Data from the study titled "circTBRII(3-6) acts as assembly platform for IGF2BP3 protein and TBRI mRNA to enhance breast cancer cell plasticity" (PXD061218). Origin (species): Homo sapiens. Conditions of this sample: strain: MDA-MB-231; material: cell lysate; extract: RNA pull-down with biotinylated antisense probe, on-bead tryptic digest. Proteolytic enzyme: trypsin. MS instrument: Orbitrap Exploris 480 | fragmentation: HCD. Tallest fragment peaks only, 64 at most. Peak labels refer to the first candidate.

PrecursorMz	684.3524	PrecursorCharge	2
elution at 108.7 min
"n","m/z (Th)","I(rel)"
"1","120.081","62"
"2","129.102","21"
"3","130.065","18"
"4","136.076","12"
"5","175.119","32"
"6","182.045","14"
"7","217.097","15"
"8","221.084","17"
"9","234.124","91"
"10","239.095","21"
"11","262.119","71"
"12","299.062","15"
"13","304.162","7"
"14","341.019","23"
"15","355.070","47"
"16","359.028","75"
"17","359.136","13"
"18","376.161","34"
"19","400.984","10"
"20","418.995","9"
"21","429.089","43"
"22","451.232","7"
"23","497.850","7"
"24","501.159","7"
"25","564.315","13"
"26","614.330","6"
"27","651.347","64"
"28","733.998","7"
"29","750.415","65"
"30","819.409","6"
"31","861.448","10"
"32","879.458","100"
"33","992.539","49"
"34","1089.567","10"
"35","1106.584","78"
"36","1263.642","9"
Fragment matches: {"y1 +R": 175.119, "y2 +E": 304.162, "y3 +F": 451.232, "y4 +L": 564.315, "y5 +S": 651.347, "y6 +V": 750.415, "y7 +E": 879.458, "y8 +L": 992.539, "y9 +N": 1106.584, "b2 +NF": 262.119, "b3 +N": 376.161, "y7-18": 861.448, "y9-17": 1089.567, "b3-17": 359.136, "a2": 234.124, "Imm-F": 120.081}
Peptide call: NFNLEVSLFER [secure]
Error: +1.6 ppm | Intensity explained: 65% | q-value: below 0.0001 | Species: Homo sapiens | Precursor neutral mass: 1366.690 Da | Residues the ladder does not order: N1-F2